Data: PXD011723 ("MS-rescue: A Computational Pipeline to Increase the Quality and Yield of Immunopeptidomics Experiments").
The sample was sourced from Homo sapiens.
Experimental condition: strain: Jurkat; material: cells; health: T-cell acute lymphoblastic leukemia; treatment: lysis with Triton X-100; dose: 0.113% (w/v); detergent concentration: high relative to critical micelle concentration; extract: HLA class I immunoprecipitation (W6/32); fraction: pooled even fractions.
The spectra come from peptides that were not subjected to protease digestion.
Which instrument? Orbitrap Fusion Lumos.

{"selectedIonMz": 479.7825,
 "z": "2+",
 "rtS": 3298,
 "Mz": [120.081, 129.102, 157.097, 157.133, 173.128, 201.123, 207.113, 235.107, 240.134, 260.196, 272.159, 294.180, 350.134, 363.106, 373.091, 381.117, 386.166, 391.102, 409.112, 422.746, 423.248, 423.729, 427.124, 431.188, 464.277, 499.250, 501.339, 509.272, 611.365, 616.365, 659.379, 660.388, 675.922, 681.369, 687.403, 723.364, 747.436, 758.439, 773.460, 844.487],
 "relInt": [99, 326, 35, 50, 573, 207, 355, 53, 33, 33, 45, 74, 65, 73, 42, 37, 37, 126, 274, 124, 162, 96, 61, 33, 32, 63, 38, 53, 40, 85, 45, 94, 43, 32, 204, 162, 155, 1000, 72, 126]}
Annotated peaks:
y2: 260.20
y4: 501.34
y5: 616.37
y6: 687.40
y7: 758.44
b2: 201.12
b3: 272.16
y1-H2O: 129.10
a2: 173.13
internal-AADQ: 386.17
First choice: SLAADQLLK
Match confidence: 99%
Modifications: none
Theoretical neutral mass: 957.5495 Da
Explained intensity: 48%
Protein: Serine/arginine-rich splicing factor 11 (SRSF11, Q05519)
Protein's organism: Homo sapiens
Residues whose order the peaks leave open: S1-L2, Q6-L7, L8-K9